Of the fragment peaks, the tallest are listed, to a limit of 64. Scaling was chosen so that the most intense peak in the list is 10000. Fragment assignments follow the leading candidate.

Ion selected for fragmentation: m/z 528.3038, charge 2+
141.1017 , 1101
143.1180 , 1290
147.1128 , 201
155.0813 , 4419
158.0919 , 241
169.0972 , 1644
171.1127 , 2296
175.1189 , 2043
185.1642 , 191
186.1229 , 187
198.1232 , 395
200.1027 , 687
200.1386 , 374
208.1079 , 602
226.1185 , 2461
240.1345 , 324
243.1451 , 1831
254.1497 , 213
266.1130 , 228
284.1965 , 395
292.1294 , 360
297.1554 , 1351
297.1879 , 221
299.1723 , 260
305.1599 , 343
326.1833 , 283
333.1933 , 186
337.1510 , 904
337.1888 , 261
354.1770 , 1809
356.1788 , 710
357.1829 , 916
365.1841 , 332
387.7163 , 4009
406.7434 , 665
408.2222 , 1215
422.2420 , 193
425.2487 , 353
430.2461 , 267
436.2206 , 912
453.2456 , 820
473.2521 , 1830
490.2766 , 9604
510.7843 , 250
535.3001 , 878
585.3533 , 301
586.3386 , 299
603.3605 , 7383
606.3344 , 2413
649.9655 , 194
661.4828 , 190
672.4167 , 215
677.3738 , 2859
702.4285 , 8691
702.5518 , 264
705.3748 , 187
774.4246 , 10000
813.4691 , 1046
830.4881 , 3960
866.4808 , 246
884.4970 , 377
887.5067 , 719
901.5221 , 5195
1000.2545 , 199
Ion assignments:
m/z 141.10: PA-CO internal
m/z 155.08: b2
m/z 158.09: y1-NH3
m/z 169.10: PA internal
m/z 175.12: y1
m/z 198.12: a3
m/z 200.10: AQ internal
m/z 208.11: b3-H2O
m/z 226.12: b3
m/z 297.16: PAQ internal
m/z 299.17: AQV internal
m/z 305.16: y2-NH3
m/z 326.18: a4
m/z 337.15: b4-NH3
m/z 354.18: b4
m/z 425.25: a5
m/z 436.22: b5-NH3
m/z 453.25: b5
m/z 473.25: y4-NH3
m/z 490.28: y4
m/z 586.34: y5-NH3
m/z 603.36: y5
m/z 702.43: y6
m/z 830.49: y7
m/z 884.50: y8-NH3
m/z 901.52: y8
Proposed sequence: GPAQVIPAFR
ID confidence: 0.99
Mods: none | Chemical formula: C49H78N14O12 | Monoisotopic mass: 1054.5924 Da | Precursor error: +0.6 ppm | Backbone bonds with an ion: 6 of 9 | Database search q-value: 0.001 | Residues whose order the peaks leave open: G1-P2, P7-F9

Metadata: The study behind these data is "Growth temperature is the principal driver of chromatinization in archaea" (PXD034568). Experimental condition: organism: Methanomassiliicoccus luminyensis; strain: DSM 25720; material: cells; extract: whole cell extract; time: 10 days growth. Peptides were generated by digestion with trypsin. Tandem mass spectra were obtained on Q Exactive by means of HCD fragmentation.